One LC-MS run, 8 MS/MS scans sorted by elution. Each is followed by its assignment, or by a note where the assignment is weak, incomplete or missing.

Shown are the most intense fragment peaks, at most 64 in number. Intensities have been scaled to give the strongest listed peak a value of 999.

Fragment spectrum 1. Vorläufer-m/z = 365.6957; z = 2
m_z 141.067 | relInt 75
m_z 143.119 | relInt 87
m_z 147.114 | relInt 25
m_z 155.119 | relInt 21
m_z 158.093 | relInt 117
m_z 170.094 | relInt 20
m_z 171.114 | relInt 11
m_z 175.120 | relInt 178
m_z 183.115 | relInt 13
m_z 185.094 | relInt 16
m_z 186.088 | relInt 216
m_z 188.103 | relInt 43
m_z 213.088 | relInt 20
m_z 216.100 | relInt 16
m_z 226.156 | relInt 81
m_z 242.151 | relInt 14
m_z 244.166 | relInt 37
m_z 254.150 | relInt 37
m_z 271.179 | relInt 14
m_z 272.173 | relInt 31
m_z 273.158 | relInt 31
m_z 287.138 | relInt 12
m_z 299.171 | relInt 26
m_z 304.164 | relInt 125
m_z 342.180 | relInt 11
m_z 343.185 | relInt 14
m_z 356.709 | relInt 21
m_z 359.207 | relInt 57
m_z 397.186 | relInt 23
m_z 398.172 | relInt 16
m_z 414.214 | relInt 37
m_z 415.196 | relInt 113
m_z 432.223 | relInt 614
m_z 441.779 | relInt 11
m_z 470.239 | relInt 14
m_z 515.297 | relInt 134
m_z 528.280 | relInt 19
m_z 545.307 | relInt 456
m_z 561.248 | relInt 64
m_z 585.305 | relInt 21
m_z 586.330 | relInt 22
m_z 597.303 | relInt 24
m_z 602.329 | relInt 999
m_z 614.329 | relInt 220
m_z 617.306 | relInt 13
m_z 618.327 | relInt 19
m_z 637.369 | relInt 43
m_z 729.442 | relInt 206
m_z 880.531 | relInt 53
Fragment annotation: no assignments
Match: unknown

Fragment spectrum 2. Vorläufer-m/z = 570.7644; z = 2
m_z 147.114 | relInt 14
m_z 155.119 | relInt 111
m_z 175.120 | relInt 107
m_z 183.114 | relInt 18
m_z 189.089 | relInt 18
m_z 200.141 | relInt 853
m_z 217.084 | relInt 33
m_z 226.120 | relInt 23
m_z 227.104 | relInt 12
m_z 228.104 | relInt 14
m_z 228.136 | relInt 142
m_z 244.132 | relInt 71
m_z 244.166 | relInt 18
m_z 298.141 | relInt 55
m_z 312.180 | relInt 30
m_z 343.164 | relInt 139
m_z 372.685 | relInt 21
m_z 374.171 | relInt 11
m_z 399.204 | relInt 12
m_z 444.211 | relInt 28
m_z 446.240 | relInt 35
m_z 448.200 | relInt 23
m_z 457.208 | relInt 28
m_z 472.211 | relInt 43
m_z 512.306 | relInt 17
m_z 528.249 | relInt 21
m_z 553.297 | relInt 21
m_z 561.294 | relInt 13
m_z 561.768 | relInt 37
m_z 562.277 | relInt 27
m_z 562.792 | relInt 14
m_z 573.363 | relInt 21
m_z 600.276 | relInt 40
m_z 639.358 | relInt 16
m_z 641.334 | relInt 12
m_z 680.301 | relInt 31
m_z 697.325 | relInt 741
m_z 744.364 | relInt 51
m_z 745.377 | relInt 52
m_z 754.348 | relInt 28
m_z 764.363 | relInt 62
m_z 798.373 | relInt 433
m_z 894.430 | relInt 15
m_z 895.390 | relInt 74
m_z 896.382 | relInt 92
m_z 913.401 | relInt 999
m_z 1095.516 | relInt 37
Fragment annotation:
mz,ion
175.120,y1
312.180,y2
472.211,y3
600.276,y4
697.325,y5
798.373,y6
913.401,y7
457.208,y7^2+
228.136,b2
343.164,b3
444.211,b4
680.301,y5-17
895.390,y7-18
896.382,y7-17
448.200,y7-18^2+
200.141,a2
561.768,parent-18^2+
189.089,internal DT-28
217.084,internal DT
226.120,internal PQ
Match: (cam)-GIDTPQC(cam)HR
Confidence: about even, 60%
Not ruled out: something else, about even, 40%

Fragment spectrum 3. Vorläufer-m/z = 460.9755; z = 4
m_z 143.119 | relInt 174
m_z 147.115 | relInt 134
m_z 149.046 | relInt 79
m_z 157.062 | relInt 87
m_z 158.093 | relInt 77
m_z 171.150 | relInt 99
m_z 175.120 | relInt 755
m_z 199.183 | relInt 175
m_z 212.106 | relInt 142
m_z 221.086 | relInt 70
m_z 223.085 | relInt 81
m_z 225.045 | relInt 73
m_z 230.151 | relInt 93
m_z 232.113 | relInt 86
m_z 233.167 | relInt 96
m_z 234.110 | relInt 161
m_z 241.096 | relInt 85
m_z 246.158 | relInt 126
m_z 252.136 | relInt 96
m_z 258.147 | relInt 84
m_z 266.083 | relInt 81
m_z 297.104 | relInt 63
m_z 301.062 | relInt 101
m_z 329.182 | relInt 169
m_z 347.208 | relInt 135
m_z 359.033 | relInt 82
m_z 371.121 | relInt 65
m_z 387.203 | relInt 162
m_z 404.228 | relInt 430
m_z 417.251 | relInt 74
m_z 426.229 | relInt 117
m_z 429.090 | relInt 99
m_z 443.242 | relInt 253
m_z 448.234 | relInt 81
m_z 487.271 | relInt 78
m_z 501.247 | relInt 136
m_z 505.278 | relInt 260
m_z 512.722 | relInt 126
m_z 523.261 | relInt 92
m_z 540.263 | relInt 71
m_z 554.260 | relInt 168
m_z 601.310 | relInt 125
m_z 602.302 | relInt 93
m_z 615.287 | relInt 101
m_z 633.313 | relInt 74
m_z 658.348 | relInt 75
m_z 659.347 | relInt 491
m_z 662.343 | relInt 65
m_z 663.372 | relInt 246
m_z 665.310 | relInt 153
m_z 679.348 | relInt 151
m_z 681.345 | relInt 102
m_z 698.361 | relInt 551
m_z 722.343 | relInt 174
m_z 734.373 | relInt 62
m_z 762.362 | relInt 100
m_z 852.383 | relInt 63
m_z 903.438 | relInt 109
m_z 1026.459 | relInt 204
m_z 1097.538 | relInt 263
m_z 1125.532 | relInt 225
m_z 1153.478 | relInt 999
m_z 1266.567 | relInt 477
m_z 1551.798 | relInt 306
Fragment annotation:
mz,ion
175.120,y1
246.158,y2
347.208,y3
404.228,y4
505.278,y5
852.383,b7
1026.459,b9
1125.532,b10
158.093,y1-17
387.203,y4-17
487.271,y5-18
601.310,y6-18
602.302,y6-17
698.361,y7-18
554.260,b10-18^2+
1097.538,a10
Match: DN(deam)LQHKDSSVPNTGTAR
Confidence: highly likely, 85%
Not ruled out: DNLQ(deam)HKDSSVPNTGTAR, less likely, 10%

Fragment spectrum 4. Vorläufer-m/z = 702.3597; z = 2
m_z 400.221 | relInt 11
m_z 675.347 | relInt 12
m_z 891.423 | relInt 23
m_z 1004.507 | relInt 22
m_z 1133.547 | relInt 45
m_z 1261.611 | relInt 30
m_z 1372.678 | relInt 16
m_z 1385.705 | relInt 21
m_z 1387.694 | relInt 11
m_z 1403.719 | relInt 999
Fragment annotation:
mz,ion
675.347,y6
891.423,y8
1004.507,y9
1133.547,y10
1261.611,y11
400.221,b3
1403.719,parent
Match: K(me)QELSEAEQATR
Confidence: about even, 40%
Not ruled out: something else, about even, 60%

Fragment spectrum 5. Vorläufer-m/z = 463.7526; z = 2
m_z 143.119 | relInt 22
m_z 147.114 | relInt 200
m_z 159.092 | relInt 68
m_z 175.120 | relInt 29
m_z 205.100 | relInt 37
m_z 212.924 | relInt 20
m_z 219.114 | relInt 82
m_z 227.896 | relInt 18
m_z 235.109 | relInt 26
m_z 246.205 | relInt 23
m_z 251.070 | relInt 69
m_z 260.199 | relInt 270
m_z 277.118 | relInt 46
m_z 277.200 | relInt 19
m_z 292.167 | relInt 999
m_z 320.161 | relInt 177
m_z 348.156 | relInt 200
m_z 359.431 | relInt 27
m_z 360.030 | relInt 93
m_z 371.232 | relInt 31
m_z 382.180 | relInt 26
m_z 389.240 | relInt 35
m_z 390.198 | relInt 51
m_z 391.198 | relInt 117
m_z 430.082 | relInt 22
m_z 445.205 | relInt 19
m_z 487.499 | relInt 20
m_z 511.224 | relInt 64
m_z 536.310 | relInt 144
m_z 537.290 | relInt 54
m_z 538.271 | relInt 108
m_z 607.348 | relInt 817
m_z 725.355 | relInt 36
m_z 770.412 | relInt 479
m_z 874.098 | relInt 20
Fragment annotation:
mz,ion
147.114,y1
260.199,y2
389.240,y3
536.310,y4
607.348,y5
770.412,y6
320.161,b2
391.198,b3
538.271,b4
371.232,y3-18
292.167,a2
219.114,internal AF
235.109,internal YA
277.118,internal FE
348.156,internal AFE
382.180,internal YAF
511.224,internal YAFE
Match: K(fo)YAFELK
Confidence: highly likely, 90%

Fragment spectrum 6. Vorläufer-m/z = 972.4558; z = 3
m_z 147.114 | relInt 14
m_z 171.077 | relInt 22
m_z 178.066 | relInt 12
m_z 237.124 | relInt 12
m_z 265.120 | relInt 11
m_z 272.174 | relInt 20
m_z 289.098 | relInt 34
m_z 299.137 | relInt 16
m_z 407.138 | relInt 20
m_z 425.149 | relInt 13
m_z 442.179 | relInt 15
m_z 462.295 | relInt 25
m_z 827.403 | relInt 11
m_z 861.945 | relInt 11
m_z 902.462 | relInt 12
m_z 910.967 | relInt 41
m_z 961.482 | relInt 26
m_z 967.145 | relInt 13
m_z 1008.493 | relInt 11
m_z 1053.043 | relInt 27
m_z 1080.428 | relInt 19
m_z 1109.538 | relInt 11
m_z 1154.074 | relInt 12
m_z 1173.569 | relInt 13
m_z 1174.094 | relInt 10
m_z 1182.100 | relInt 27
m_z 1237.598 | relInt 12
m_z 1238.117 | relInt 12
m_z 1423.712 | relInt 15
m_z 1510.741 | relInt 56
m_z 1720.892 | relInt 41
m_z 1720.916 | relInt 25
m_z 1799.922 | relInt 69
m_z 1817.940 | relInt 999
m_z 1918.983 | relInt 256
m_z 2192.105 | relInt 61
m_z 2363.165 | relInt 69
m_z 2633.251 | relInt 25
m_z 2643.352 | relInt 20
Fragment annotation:
mz,ion
147.114,y1
462.295,y4
1008.493,y8
1109.538,y9
1423.712,y12
1510.741,y13
1720.892,y15
1817.940,y16
1918.983,y17
1053.043,y18^2+
2192.105,y19
2363.165,y21
1182.100,y21^2+
265.120,b2
425.149,b3
1799.922,y16-18
1173.569,y21-17^2+
1237.598,y22-17^2+
2633.251,y23-18
407.138,b3-18
1080.428,b9-18
237.124,a2
289.098,internal C(cam)Q
Match: YTC(cam)QGNSWTPPISNSLTC(cam)EK(me)DTLTK
Confidence: more likely than not, 65%
Not ruled out: YTC(cam)QGNSWTPPISNSLTC(cam)E(me)KDTLTK, less likely, 15%; YTC(cam)QGNSWTPPISNSLTC(cam)EKD(me)TLTK, less likely, 10%

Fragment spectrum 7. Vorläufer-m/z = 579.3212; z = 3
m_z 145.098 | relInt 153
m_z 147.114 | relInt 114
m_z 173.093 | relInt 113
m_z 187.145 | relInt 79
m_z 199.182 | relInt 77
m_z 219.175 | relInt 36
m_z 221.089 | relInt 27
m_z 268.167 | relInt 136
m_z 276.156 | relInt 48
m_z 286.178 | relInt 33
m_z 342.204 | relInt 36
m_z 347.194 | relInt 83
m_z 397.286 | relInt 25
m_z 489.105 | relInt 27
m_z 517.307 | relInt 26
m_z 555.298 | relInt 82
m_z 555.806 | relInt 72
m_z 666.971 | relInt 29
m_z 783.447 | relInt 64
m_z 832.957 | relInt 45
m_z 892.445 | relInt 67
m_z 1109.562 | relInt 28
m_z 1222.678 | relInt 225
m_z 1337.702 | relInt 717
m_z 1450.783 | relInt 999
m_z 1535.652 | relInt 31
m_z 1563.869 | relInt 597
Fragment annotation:
mz,ion
147.114,y1
276.156,y2
347.194,y3
517.307,y5
555.298,y10^2+
1222.678,y11
1337.702,y12
1450.783,y13
1563.869,y14
832.957,y15^2+
173.093,b2
286.178,b3
268.167,b3-18
145.098,a2
342.204,internal LLD
Match: ATLLDIYK(me)TGEAVAEK
Confidence: more likely than not, 70%
Not ruled out: ATLLDIYKTGE(me)AVAEK, less likely, 15%; something else, less likely, 15%

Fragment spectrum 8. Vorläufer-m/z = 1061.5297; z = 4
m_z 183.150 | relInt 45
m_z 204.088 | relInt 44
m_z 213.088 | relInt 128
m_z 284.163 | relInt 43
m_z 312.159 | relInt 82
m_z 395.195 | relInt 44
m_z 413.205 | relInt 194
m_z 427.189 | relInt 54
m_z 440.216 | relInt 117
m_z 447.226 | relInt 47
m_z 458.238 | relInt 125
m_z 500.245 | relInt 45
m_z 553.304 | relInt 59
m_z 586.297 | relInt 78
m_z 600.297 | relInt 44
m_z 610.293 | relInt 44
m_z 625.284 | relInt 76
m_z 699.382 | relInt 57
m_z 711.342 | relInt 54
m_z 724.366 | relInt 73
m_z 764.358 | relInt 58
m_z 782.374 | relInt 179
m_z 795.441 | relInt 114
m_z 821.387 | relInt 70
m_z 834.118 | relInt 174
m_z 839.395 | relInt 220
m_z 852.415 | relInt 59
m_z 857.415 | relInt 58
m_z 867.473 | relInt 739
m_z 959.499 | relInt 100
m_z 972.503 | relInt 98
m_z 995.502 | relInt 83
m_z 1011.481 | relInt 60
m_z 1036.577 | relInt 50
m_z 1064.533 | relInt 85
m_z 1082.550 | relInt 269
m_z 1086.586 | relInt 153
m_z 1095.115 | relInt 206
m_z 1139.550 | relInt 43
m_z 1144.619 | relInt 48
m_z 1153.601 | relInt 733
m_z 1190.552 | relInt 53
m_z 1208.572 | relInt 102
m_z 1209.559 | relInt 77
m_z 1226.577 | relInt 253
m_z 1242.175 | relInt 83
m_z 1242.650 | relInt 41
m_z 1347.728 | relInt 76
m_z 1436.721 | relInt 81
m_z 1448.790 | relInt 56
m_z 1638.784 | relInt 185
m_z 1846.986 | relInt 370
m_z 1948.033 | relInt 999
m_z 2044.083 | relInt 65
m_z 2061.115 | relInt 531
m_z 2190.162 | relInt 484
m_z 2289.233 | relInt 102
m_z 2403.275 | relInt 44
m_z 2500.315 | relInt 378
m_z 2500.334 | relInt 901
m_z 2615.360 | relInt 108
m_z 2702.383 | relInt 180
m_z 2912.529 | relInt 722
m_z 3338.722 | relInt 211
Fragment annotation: no assignments
Match: no peptide assigned

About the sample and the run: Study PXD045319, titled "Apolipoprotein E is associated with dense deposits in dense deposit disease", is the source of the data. Sample source (organism): Homo sapiens. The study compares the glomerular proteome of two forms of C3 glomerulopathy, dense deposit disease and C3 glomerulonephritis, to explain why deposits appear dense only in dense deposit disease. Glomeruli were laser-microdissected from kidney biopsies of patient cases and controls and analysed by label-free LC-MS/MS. The sample: material: laser-microdissected glomeruli (FFPE kidney biopsy); clinical group: dense deposit disease. Protein cleavage by trypsin.